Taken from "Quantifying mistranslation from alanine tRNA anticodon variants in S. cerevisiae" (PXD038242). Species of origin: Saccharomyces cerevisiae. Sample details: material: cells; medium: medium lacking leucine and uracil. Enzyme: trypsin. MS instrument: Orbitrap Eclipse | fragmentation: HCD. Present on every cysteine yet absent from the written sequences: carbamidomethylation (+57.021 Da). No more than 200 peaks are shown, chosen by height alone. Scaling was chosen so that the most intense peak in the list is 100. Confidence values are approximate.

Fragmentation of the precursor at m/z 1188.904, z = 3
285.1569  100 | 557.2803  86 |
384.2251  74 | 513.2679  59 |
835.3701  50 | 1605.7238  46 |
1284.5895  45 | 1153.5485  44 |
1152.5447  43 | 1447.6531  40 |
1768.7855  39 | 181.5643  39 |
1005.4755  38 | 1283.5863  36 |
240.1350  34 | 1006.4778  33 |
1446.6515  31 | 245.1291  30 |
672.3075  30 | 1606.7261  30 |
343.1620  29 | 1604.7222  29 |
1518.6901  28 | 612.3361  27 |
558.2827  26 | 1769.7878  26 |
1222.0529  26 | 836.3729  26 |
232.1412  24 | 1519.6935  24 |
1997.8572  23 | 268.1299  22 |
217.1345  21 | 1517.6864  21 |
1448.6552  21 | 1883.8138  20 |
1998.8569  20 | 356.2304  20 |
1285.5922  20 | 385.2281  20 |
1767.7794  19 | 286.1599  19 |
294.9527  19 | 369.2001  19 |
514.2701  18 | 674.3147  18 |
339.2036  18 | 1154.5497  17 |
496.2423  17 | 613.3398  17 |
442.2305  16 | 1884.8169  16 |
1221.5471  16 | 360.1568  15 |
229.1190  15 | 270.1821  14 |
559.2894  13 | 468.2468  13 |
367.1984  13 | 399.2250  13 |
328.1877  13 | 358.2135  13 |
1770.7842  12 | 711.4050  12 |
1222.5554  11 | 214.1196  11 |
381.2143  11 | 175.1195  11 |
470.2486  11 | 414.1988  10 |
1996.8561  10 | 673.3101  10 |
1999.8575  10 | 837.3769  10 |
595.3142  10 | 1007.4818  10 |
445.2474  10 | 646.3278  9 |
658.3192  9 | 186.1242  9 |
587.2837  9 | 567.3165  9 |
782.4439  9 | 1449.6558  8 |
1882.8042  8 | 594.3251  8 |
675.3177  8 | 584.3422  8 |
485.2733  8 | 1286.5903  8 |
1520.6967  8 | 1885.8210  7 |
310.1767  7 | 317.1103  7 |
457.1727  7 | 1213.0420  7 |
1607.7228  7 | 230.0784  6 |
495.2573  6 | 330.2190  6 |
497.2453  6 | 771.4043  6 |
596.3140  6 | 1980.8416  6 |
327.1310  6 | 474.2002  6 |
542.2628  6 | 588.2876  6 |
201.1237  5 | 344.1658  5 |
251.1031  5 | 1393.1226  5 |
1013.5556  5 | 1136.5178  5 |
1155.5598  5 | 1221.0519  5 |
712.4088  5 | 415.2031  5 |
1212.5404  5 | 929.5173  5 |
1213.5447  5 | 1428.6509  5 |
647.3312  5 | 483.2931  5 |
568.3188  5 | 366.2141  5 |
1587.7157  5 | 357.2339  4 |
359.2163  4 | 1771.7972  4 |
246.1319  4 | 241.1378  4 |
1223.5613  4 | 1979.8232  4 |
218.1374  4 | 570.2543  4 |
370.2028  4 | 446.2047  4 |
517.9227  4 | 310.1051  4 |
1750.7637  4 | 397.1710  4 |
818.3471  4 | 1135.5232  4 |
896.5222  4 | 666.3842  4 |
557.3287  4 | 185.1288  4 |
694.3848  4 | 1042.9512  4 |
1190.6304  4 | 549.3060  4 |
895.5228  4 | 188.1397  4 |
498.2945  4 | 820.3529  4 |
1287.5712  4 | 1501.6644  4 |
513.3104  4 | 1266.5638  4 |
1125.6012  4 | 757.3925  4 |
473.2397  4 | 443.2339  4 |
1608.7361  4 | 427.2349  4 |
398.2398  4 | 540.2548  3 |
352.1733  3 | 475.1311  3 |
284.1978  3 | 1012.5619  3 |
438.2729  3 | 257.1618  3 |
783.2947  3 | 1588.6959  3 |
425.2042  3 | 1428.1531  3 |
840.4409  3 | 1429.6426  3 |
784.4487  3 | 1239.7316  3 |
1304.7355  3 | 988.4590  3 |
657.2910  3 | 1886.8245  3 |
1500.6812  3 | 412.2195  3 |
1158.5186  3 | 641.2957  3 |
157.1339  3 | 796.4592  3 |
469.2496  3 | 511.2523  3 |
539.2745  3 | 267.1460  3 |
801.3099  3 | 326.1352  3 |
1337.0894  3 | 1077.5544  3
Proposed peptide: K[Acetyl]NVEVVALNDPFISNDYSAYMFK[Acetyl]YDSTHGR - 0.90
Modified residues: acetylation on K1 and acetylation on K23; Intensity explained: 80%; Bonds covered: 24 of 29; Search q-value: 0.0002; Protein: Glyceraldehyde-3-phosphate dehydrogenase 2 (TDH2, P00358); Position in protein: 24-53; Protein's organism: Saccharomyces cerevisiae; Residues whose order the peaks leave open: K1-N2, N9-D10, P11-S14
Assignments: 175.1195 [y1], 232.1412 [y2], 369.2001 [y3], 470.2486 [y4], 557.2803 [y5], 672.3075 [y6], 835.3701 [y7], 1005.4755 [y8], 1152.5447 [y9], 1283.5863 [y10], 1446.6515 [y11], 1517.6864 [y12], 1604.7222 [y13], 1767.7794 [y14], 1882.8042 [y15], 1996.8561 [y16], 1221.0519 [y20++], 285.1569 [b2], 384.2251 [b3], 513.2679 [b4], 612.3361 [b5], 711.4050 [b6], 782.4439 [b7], 895.5228 [b8], 352.1733 [y3-NH3], 539.2745 [y5-H2O], 540.2548 [y5-NH3], 818.3471 [y7-NH3], 988.4590 [y8-NH3], 1135.5232 [y9-NH3], 1266.5638 [y10-NH3], 1750.7637 [y14-NH3], 1979.8232 [y16-NH3], 1212.5404 [y20-NH3++], 267.1460 [b2-H2O], 268.1299 [b2-NH3], 366.2141 [b3-H2O], 367.1984 [b3-NH3], 495.2573 [b4-H2O], 496.2423 [b4-NH3], 594.3251 [b5-H2O], 595.3142 [b5-NH3], 694.3848 [b6-NH3], 257.1618 [a2], 356.2304 [a3], 485.2733 [a4], 584.3422 [a5], 157.1339 [internal AL-CO], 185.1288 [internal AL], 186.1242 [internal NV-CO], 201.1237 [internal IS], 214.1196 [internal NV], 217.1345 [internal PF-CO], 229.1190 [internal VE], 230.0784 [internal ND], 245.1291 [internal PF], 251.1031 [internal YS], 270.1821 [internal VVA], 284.1978 [internal VAL], 310.1767 [internal VEV-H2O], 317.1103 [internal SND], 327.1310 [internal NDP], 328.1877 [internal VEV], 343.1620 [internal NVE], 358.2135 [internal PFI], 360.1568 [internal DPF], 398.2398 [internal VALN], 399.2250 [internal EVVA], 414.1988 [internal ALND], 442.2305 [internal NVEV], 445.2474 [internal PFIS], 473.2397 [internal DPFI], 474.2002 [internal NDPF], 559.2894 [internal PFISN], 674.3147 [internal PFISND], 218.1374 [internal PF-CO isotope], 246.1319 [internal PF isotope], 286.1599 [b2 isotope], 344.1658 [internal NVE isotope], 357.2339 [a3 isotope], 359.2163 [internal PFI isotope], 370.2028 [y3 isotope], 385.2281 [b3 isotope], 415.2031 [internal ALND isotope], 443.2339 [internal NVEV isotope], 497.2453 [b4-NH3 isotope], 514.2701 [b4 isotope], 558.2827 [y5 isotope], 596.3140 [b5-NH3 isotope], 613.3398 [b5 isotope], 673.3101 [y6 isotope], 675.3177 [internal PFISND isotope], 712.4088 [b6 isotope], 836.3729 [y7 isotope], 837.3769 [y7 2nd isotope], 896.5222 [b8 isotope], 1006.4778 [y8 isotope], 1007.4818 [y8 2nd isotope], 1136.5178 [y9-NH3 isotope], 1153.5485 [y9 isotope], 1154.5497 [y9 2nd isotope], 1155.5598 [y9 3rd isotope], 1213.0420 [y20-NH3++ isotope], 1213.5447 [y20-NH3++ 2nd isotope], 1284.5895 [y10 isotope], 1285.5922 [y10 2nd isotope], 1286.5903 [y10 3rd isotope], 1447.6531 [y11 isotope], 1448.6552 [y11 2nd isotope], 1449.6558 [y11 3rd isotope], 1518.6901 [y12 isotope], 1519.6935 [y12 2nd isotope], 1520.6967 [y12 3rd isotope], 1605.7238 [y13 isotope], 1606.7261 [y13 2nd isotope], 1607.7228 [y13 3rd isotope], 1768.7855 [y14 isotope], 1769.7878 [y14 2nd isotope], 1770.7842 [y14 3rd isotope], 1980.8416 [y16-NH3 isotope], 1997.8572 [y16 isotope], 1998.8569 [y16 2nd isotope], 1999.8575 [y16 3rd isotope]